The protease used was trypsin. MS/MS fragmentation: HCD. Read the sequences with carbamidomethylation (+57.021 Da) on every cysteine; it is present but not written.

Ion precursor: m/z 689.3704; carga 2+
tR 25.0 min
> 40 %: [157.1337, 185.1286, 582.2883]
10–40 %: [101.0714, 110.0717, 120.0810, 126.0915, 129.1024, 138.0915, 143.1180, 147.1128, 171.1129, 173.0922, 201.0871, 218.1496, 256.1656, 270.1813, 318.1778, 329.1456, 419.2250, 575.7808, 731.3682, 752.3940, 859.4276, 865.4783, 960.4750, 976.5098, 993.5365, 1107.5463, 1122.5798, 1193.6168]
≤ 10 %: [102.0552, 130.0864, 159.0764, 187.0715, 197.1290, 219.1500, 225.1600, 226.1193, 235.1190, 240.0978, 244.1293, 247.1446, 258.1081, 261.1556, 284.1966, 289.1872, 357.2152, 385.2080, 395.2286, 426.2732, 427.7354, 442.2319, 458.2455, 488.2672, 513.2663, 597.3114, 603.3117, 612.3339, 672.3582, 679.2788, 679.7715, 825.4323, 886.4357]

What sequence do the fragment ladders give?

The precursor sits at m/z 689.3704 with charge 2+, so the neutral mass is 1376.726 Da.

y series from the C-terminal end, starting value H2O + H+ (19.018):
y1 147.1128: +128.0950 = K
y2 261.1556: +114.0428 = N
y3 318.1778: +57.0222 = G
y4 419.2250: +101.0472 = T
y5 582.2883: +163.0633 = Y
y 752.3940: +170.1057 = a gap, perhaps A + V, or G + L/I
y 865.4783: +113.0843 = L/I
y 993.5365: +128.0582 = Q
y 1122.5798: +129.0433 = E
y 1193.6168: +71.0370 = A
Taking the last y ion from MH+ leaves 184.12 = a gap, perhaps A + L/I

In the b series, reading runs from the N-terminus and begins at a proton (1.007):
b2 185.1286: +184.1213 = a gap, perhaps A + L/I
b3 256.1656: +71.0370 = A
b4 385.2080: +129.0424 = E
b5 513.2663: +128.0583 = Q

Sequence with mass gaps: [gap 184.1213]AEQL[gap 170.1057]YTGNK. Read L as L or I.

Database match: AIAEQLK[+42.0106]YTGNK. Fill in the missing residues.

Gap 184.1213 -> AI (184.121)
Gap 170.1057 -> K[+42.0106] (170.106)
Its calculated mass is 1376.730 Da, and the precursor gives 1376.726.

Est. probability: 90%
Peak assignments: 147.1128 = y1+; 261.1556 = y2+; 318.1778 = y3+; 419.2250 = y4+; 582.2883 = y5+; 752.3940 = y6+; 865.4783 = y7+; 993.5365 = y8+; 1122.5798 = y9+; 1193.6168 = y10+; 597.3114 = y10++; 185.1286 = b2+; 256.1656 = b3+; 385.2080 = b4+; 513.2663 = b5+; 129.1024 = y1-H2O+; 130.0864 = y1-NH3+; 244.1293 = y2-NH3+; 976.5098 = y8-NH3+; 488.2672 = y8-H2O++; 157.1337 = a2+; 357.2152 = a4+; 159.0764 = internal-TG; 173.0922 = internal-AE-CO; 201.0871 = internal-AE; 240.0978 = internal-EQ-H2O; 258.1081 = internal-EQ; 284.1966 = internal-LK[+42.0106]; 329.1456 = internal-AEQ; 442.2319 = internal-IAEQ; 101.0714 = imm(Q); 102.0552 = imm(E); 126.0915 = imm(K(ac)-NH3); 143.1180 = imm(K(ac))